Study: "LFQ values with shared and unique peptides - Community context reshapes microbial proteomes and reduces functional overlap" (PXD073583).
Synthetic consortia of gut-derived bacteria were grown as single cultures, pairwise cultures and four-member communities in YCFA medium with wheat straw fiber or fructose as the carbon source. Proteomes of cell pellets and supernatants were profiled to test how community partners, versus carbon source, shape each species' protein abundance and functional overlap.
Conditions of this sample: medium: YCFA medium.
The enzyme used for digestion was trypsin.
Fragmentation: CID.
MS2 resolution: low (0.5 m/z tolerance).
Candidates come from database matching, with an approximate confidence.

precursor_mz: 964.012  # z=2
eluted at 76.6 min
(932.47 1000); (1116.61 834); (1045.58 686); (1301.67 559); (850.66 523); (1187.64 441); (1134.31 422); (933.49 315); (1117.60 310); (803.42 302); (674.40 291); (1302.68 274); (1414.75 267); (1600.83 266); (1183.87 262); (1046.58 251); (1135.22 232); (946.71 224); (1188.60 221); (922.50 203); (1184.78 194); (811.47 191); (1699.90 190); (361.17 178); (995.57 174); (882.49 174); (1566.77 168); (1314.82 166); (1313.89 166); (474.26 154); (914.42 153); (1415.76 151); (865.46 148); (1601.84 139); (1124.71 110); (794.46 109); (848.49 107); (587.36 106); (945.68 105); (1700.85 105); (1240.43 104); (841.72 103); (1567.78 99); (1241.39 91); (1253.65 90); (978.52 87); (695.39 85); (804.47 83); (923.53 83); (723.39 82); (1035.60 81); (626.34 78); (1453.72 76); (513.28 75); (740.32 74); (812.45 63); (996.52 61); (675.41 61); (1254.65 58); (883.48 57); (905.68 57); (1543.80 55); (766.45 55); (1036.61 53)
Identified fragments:
932.47,y(8)
1116.61,y(10)
1045.58,y(9)
1301.67,y(12)
850.66,y(16)(2+)
1187.64,y(11)
933.49,y(8)+i
1117.60,y(10)+i
803.42,y(7)
674.40,y(6)
1302.68,y(12)+i
1414.75,y(13)
1600.83,y(15)
1046.58,y(9)+i
1188.60,y(11)+i
811.47,b(8)
1699.90,y(16)
361.17,y(3)
995.57,b(10)
882.49,b(9)
1566.77,b(15)
474.26,y(4)
914.42,y(8)-H2O or y(17)(2+)
1415.76,y(13)+i
865.46,b(9)-NH3
1601.84,y(15)+i
1124.71,b(11)
794.46,b(8)-NH3
587.36,y(5)
1700.85,y(16)+i
1567.78,b(15)+i
1253.65,b(12)
978.52,b(10)-NH3
804.47,y(7)+i
723.39,b(7)-NH3
626.34,b(6)
1453.72,b(14)
513.28,b(5)
740.32,b(7)
812.45,b(8)+i
996.52,b(10)+i
675.41,y(6)+i
1254.65,b(12)+i
883.48,b(9)+i
905.68,y(17)-H2O(2+)
1543.80,y(14)
Match: VQVGELNAAIEESLLGER
P(correct): 0.99
Also possible: none
Modifications: none; Chemical formula: C82H139N23O30; Explained intensity: 78%; Bonds covered: 14 of 17; Protein: ATP-binding cassette, subfamily B (SAMN02745229_02420, A0A1M5ZM49); Precursor neutral mass: 1926.009 Da; Order not fixed by the main ion series: V1-Q2, G16-R18